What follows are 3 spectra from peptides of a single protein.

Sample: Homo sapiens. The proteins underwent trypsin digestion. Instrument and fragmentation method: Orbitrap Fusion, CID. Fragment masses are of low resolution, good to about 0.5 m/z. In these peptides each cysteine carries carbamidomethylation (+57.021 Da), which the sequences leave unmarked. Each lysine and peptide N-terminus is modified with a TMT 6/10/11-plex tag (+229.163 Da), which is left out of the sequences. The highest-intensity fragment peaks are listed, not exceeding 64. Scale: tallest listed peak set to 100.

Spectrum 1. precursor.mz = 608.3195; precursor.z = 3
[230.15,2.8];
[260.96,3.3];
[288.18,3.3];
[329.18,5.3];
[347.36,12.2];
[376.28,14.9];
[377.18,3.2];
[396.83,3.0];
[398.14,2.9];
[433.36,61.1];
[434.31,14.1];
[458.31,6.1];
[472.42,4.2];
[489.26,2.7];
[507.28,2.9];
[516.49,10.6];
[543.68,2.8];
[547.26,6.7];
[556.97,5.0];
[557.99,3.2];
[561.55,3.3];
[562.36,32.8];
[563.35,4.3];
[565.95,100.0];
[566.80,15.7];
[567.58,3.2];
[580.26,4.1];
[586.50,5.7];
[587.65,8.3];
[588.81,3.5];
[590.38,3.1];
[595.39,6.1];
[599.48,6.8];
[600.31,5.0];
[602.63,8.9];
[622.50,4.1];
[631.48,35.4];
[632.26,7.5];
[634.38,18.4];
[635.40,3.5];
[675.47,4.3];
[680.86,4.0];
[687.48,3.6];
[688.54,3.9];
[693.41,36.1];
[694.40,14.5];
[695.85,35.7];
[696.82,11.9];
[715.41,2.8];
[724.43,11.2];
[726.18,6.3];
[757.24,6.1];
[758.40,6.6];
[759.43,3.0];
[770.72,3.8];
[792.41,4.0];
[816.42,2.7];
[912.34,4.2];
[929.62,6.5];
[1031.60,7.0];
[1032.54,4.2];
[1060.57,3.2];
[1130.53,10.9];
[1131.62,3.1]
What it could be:
1. VSMSPGDQVMEGK (very high)
Explained peaks:
[230.15,2.8] <?>;
[260.96,3.3] <?>;
[288.18,3.3] <?>;
[329.18,5.3] <b1>;
[347.36,12.2] <y4(2+)>;
[376.28,14.9] <y1>;
[377.18,3.2] <y1 isotope>;
[396.83,3.0] <?>;
[398.14,2.9] <?>;
[433.36,61.1] <y2>;
[434.31,14.1] <y2 isotope>;
[458.31,6.1] <?>;
[472.42,4.2] <?>;
[489.26,2.7] <?>;
[507.28,2.9] <?>;
[516.49,10.6] <b8(2+)>;
[543.68,2.8] <?>;
[547.26,6.7] <?>;
[556.97,5.0] <?>;
[557.99,3.2] <?>;
[561.55,3.3] <?>;
[562.36,32.8] <y3>;
[563.35,4.3] <y3 isotope>;
[565.95,100.0] <b9(2+)>;
[566.80,15.7] <?>;
[567.58,3.2] <?>;
[580.26,4.1] <?>;
[586.50,5.7] <?>;
[587.65,8.3] <?>;
[588.81,3.5] <?>;
[590.38,3.1] <?>;
[595.39,6.1] <y9(2+)>;
[599.48,6.8] <?>;
[600.31,5.0] <?>;
[602.63,8.9] <p-H2O(3+)>;
[622.50,4.1] <?>;
[631.48,35.4] <b10(2+)>;
[632.26,7.5] <?>;
[634.38,18.4] <b4>;
[635.40,3.5] <b4 isotope>;
[675.47,4.3] <y4-H2O>;
[680.86,4.0] <?>;
[687.48,3.6] <?>;
[688.54,3.9] <?>;
[693.41,36.1] <y4>;
[694.40,14.5] <y4 isotope>;
[695.85,35.7] <b11(2+)>;
[696.82,11.9] <?>;
[715.41,2.8] <?>;
[724.43,11.2] <b12(2+)>;
[726.18,6.3] <?>;
[757.24,6.1] <?>;
[758.40,6.6] <?>;
[759.43,3.0] <?>;
[770.72,3.8] <?>;
[792.41,4.0] <y5>;
[816.42,2.7] <?>;
[912.34,4.2] <?>;
[929.62,6.5] <?>;
[1031.60,7.0] <b8>;
[1032.54,4.2] <b8 isotope>;
[1060.57,3.2] <?>;
[1130.53,10.9] <b9>;
[1131.62,3.1] <b9 isotope>

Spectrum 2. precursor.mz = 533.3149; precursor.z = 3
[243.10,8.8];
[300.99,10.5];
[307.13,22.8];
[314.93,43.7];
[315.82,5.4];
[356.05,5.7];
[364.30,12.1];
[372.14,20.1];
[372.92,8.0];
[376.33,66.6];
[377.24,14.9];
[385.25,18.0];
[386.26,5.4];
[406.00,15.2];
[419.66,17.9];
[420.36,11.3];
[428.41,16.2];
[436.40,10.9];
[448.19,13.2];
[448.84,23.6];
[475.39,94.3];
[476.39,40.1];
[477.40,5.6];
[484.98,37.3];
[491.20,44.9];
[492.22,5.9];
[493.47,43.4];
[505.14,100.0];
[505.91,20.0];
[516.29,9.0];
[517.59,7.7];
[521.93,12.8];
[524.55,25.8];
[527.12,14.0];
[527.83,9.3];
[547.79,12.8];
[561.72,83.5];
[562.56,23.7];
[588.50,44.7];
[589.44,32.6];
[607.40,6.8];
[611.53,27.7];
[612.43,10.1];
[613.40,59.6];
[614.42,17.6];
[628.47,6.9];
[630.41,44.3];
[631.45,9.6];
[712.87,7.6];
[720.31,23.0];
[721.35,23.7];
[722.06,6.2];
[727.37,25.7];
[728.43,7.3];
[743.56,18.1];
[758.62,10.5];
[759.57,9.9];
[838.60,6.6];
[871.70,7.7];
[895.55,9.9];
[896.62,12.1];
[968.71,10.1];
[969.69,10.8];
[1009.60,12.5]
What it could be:
1. VTTVIQNPMPIR (very high)
Explained peaks:
[243.10,8.8] <?>;
[300.99,10.5] <?>;
[307.13,22.8] <?>;
[314.93,43.7] <?>;
[315.82,5.4] <?>;
[356.05,5.7] <?>;
[364.30,12.1] <y6(2+)>;
[372.14,20.1] <?>;
[372.92,8.0] <?>;
[376.33,66.6] <?>;
[377.24,14.9] <?>;
[385.25,18.0] <y3>;
[386.26,5.4] <y3 isotope>;
[406.00,15.2] <?>;
[419.66,17.9] <?>;
[420.36,11.3] <?>;
[428.41,16.2] <y7(2+)>;
[436.40,10.9] <b6(2+)>;
[448.19,13.2] <?>;
[448.84,23.6] <?>;
[475.39,94.3] <?>;
[476.39,40.1] <?>;
[477.40,5.6] <?>;
[484.98,37.3] <y8(2+)>;
[491.20,44.9] <?>;
[492.22,5.9] <?>;
[493.47,43.4] <b7(2+)>;
[505.14,100.0] <?>;
[505.91,20.0] <?>;
[516.29,9.0] <y4>;
[517.59,7.7] <?>;
[521.93,12.8] <?>;
[524.55,25.8] <?>;
[527.12,14.0] <?>;
[527.83,9.3] <?>;
[547.79,12.8] <?>;
[561.72,83.5] <?>;
[562.56,23.7] <?>;
[588.50,44.7] <?>;
[589.44,32.6] <?>;
[607.40,6.8] <b9(2+)>;
[611.53,27.7] <?>;
[612.43,10.1] <?>;
[613.40,59.6] <y5>;
[614.42,17.6] <y5 isotope>;
[628.47,6.9] <?>;
[630.41,44.3] <b4>;
[631.45,9.6] <b4 isotope>;
[712.87,7.6] <?>;
[720.31,23.0] <?>;
[721.35,23.7] <?>;
[722.06,6.2] <?>;
[727.37,25.7] <y6>;
[728.43,7.3] <y6 isotope>;
[743.56,18.1] <b5>;
[758.62,10.5] <?>;
[759.57,9.9] <?>;
[838.60,6.6] <?>;
[871.70,7.7] <b6>;
[895.55,9.9] <?>;
[896.62,12.1] <?>;
[968.71,10.1] <?>;
[969.69,10.8] <?>;
[1009.60,12.5] <?>

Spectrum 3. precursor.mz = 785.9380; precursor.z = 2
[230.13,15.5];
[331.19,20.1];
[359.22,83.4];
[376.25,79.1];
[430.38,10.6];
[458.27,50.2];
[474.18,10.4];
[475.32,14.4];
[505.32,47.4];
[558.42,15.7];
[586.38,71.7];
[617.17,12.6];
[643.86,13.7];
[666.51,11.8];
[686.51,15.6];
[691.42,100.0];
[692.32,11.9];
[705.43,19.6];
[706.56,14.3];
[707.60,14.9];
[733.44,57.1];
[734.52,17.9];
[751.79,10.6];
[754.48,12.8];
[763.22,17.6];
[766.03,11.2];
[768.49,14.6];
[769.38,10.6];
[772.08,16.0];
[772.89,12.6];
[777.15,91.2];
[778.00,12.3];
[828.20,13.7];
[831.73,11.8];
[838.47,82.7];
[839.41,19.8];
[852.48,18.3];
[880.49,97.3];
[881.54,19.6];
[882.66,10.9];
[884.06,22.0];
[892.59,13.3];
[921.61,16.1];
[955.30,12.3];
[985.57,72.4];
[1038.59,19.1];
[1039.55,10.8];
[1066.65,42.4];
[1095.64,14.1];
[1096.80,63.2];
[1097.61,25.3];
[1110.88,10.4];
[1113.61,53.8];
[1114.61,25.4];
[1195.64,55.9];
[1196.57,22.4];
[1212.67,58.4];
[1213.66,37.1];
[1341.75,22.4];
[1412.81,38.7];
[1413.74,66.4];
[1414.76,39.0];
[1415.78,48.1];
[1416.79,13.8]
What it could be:
1. EVQFFWEK (very high)
Explained peaks:
[230.13,15.5] <?>;
[331.19,20.1] <a1>;
[359.22,83.4] <b1>;
[376.25,79.1] <y1>;
[430.38,10.6] <a2>;
[458.27,50.2] <b2>;
[474.18,10.4] <?>;
[475.32,14.4] <?>;
[505.32,47.4] <y2>;
[558.42,15.7] <a3>;
[586.38,71.7] <b3>;
[617.17,12.6] <?>;
[643.86,13.7] <?>;
[666.51,11.8] <?>;
[686.51,15.6] <?>;
[691.42,100.0] <y3>;
[692.32,11.9] <y3 isotope>;
[705.43,19.6] <a4>;
[706.56,14.3] <?>;
[707.60,14.9] <?>;
[733.44,57.1] <b4>;
[734.52,17.9] <b4 isotope>;
[751.79,10.6] <?>;
[754.48,12.8] <?>;
[763.22,17.6] <?>;
[766.03,11.2] <?>;
[768.49,14.6] <?>;
[769.38,10.6] <?>;
[772.08,16.0] <?>;
[772.89,12.6] <?>;
[777.15,91.2] <p-H2O(2+)>;
[778.00,12.3] <?>;
[828.20,13.7] <?>;
[831.73,11.8] <?>;
[838.47,82.7] <y4>;
[839.41,19.8] <y4 isotope>;
[852.48,18.3] <a5>;
[880.49,97.3] <b5>;
[881.54,19.6] <b5 isotope>;
[882.66,10.9] <?>;
[884.06,22.0] <?>;
[892.59,13.3] <?>;
[921.61,16.1] <?>;
[955.30,12.3] <?>;
[985.57,72.4] <y5>;
[1038.59,19.1] <a6>;
[1039.55,10.8] <?>;
[1066.65,42.4] <b6>;
[1095.64,14.1] <y6-H2O>;
[1096.80,63.2] <?>;
[1097.61,25.3] <?>;
[1110.88,10.4] <?>;
[1113.61,53.8] <y6>;
[1114.61,25.4] <y6 isotope>;
[1195.64,55.9] <b7>;
[1196.57,22.4] <b7 isotope>;
[1212.67,58.4] <y7>;
[1213.66,37.1] <y7 isotope>;
[1341.75,22.4] <?>;
[1412.81,38.7] <?>;
[1413.74,66.4] <?>;
[1414.76,39.0] <?>;
[1415.78,48.1] <?>;
[1416.79,13.8] <?>

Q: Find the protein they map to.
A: B-cell receptor CD22 (CD22, P20273).

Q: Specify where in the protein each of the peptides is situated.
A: VTTVIQNPMPIR (422-433), EVQFFWEK (538-545), VSMSPGDQVMEGK (598-610).

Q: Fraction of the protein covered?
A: The sequence coverage is 33 of 847 residues, equal to 4%.